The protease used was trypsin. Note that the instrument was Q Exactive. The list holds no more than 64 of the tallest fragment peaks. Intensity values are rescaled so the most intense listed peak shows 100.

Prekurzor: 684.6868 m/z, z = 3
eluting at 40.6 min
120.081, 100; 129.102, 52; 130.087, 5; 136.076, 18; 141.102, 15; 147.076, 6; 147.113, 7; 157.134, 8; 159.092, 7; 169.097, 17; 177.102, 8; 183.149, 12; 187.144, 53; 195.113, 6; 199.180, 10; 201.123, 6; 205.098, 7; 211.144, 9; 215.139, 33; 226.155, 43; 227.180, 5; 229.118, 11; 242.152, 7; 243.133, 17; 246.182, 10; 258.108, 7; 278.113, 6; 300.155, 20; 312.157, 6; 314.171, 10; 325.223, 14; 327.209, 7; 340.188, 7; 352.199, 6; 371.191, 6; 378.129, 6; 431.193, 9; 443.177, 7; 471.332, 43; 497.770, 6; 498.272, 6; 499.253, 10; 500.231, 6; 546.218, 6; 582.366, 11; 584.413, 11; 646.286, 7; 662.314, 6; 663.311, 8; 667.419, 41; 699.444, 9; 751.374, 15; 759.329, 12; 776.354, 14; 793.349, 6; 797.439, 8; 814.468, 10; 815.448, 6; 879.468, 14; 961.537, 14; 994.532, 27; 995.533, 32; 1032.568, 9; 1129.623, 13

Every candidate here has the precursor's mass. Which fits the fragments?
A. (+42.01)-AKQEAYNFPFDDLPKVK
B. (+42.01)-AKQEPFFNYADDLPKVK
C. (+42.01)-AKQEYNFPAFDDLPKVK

C
Number of matched b and y ions: 9 for A, 8 for B and 13 for C.

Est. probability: 99%
Matched peaks: Imm-F at 120.08, y1-H2O at 129.10, y1-NH3 at 130.09, Imm-Y at 136.08, y1 at 147.11, b2 at 242.15, y2 at 246.18, internal-PKV at 325.22, b3-H2O at 352.20, internal-FDD at 378.13, internal-PAFD at 431.19, y4 at 471.33, b4 at 499.25, internal-PAFDD at 546.22, y5 at 584.41, b5 at 662.31, y6 at 699.44, b6-NH3 at 759.33, b6 at 776.35, y7-NH3 at 797.44, y7 at 814.47, y8 at 961.54, y9 at 1032.57, y10 at 1129.62